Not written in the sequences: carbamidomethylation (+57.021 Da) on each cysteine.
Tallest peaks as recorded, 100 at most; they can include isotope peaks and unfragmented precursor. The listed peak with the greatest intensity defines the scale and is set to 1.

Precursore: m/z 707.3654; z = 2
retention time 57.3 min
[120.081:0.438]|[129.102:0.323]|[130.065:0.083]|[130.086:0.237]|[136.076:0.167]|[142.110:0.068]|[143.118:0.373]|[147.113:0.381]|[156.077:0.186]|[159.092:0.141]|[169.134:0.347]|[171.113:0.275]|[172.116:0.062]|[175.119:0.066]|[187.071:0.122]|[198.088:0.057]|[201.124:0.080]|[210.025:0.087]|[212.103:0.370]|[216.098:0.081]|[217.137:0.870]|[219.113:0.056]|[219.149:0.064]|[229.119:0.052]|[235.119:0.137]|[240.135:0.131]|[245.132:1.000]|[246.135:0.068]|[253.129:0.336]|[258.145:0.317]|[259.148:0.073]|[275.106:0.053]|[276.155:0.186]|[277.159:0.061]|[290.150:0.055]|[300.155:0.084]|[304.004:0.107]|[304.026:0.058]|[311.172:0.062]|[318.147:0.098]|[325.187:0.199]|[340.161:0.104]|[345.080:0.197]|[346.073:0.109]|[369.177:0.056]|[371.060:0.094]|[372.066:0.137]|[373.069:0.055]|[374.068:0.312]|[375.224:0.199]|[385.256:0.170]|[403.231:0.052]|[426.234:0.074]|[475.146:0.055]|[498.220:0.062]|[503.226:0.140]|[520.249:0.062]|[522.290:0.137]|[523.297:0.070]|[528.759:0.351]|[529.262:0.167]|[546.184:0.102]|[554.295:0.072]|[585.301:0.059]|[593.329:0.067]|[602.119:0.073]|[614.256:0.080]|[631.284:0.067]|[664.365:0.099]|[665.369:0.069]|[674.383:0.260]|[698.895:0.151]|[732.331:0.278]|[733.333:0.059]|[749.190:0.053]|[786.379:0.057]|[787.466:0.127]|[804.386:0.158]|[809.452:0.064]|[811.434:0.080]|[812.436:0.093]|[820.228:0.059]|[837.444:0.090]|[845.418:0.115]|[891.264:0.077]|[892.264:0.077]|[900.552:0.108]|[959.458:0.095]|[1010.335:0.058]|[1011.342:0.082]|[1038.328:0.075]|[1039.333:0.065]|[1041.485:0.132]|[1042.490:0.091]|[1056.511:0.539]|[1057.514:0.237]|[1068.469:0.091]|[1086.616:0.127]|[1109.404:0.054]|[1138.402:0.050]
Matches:
- LMIPNITQYSPH (firm, 99%)
Calculated monoisotopic mass: 1412.7122 Da; Error: +2.8 ppm; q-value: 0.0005; From protein: L-lactate dehydrogenase A-like 6A (LDHAL6A, Q6ZMR3); Termini: one end was not made by the enzyme
Interpreted peaks: 245.13 b_2; 217.14 a_2; 1056.51 y_9; 528.76 y_9²⁺; 253.13 y_2; 732.33 y_6; 1057.51 y_9+i; 325.19 internal IPN; 156.08 y_1; 529.26 y_9²⁺+i; 136.08 imm Y; 503.23 y_4; 235.12 y_2-H2O; 845.42 y_7; 340.16 y_3; 959.46 y_8; 614.26 y_5-NH3; 426.23 internal PNIT; 554.30 internal PNITQ; 246.14 b_2+i; 631.28 y_5; 520.25 y_9-NH3²⁺; 585.30 y_10²⁺; 733.33 y_6+i

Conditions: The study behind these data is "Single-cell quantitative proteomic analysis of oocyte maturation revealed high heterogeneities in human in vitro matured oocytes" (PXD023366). Organism of origin: Homo sapiens. The sample: material: oocyte (single cell); time: germinal vesicle stage; treatment: none (immature). The proteins underwent trypsin digestion. Data were collected with HCD fragmentation on Q Exactive HF.